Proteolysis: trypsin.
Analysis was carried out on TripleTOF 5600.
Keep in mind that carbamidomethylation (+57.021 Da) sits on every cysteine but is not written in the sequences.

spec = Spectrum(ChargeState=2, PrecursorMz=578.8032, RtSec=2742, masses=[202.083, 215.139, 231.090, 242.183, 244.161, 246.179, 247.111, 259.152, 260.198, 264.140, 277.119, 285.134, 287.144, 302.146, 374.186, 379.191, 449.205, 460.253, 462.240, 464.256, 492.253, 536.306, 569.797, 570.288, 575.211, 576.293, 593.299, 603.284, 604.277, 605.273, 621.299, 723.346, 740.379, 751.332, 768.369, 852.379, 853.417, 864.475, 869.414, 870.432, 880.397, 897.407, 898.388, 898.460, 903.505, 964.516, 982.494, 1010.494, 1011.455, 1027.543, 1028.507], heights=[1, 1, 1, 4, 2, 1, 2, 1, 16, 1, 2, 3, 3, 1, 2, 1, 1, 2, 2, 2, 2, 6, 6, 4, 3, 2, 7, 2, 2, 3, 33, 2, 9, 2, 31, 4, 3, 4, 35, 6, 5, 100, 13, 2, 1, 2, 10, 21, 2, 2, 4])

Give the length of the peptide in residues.
The peptide has 9 residues.

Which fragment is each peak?
y2 +LK 260.198, y4 +FE 536.306, y7 +STE 853.417, b4 492.253, b5 +E 621.299, b6 +F 768.369, b7 +E 897.407, b7(2+) 449.205, b8 +L 1010.494, y8-H2O 982.494, b3-NH3 374.186, b5-H2O 603.284, b5-NH3 604.277, b5-H2O(2+) 302.146, b6-NH3 751.332, b7-NH3 880.397, a4 464.256, a5 593.299, a7 869.414, p-H2O(2+) 569.797, p-NH3(2+) 570.288, int. EF 277.119

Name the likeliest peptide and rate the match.
RFSTEFELK
How sure: very strong, 99%

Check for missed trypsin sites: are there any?
1 altogether: after R1.

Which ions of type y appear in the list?
y2, y4 and y7.

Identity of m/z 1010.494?
m/z 1010.494 corresponds to b8, i.e. the first 8 residues (RFSTEFEL), charge 1+.